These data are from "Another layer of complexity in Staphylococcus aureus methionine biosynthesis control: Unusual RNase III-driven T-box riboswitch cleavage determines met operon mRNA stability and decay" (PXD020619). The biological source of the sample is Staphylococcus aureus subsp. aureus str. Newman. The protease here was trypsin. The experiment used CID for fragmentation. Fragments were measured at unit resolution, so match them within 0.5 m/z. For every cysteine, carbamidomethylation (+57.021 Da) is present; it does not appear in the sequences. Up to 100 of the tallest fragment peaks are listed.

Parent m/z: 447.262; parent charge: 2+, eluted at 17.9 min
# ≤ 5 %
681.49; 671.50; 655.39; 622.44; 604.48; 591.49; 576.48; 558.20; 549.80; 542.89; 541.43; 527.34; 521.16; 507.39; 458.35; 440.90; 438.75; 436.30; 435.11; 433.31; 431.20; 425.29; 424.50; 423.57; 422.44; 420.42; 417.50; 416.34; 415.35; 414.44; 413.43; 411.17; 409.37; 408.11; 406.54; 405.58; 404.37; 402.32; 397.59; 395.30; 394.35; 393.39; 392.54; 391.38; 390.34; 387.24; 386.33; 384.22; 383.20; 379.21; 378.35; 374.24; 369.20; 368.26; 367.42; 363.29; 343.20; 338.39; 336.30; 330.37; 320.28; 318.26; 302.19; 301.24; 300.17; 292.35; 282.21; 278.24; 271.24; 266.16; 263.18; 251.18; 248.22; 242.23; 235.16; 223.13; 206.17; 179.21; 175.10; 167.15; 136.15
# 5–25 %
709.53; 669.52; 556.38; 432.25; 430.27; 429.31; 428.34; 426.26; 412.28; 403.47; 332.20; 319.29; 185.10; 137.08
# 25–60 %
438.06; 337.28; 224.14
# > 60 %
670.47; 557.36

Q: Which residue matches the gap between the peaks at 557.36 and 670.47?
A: Observed difference: 113.11. Matching residue: leucine or isoleucine (L/I). Residue mass: 113.08.

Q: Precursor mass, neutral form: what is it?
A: The neutral mass is 892.509 Da, from (m/z − 1.00728) × 2.

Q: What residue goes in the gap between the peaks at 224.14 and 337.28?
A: The peaks are 113.14 apart, matching leucine or isoleucine (L/I) with residue mass 113.08.

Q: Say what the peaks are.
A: {"185.10": "y1", "387.24": "y3", "557.36": "y5", "670.47": "y6", "224.14": "b2", "337.28": "b3", "709.53": "b7", "426.26": "y4-H2O", "206.17": "b2-H2O", "319.29": "b3-H2O", "576.48": "b6-H2O", "438.06": "prec-H2O 2+", "558.20": "y5 isotope", "671.50": "y6 isotope"}

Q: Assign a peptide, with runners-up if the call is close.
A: SK[Label:13C(6)15N(2)]IIGSDR[Label:13C(6)15N(4)]
Probability correct: 0.99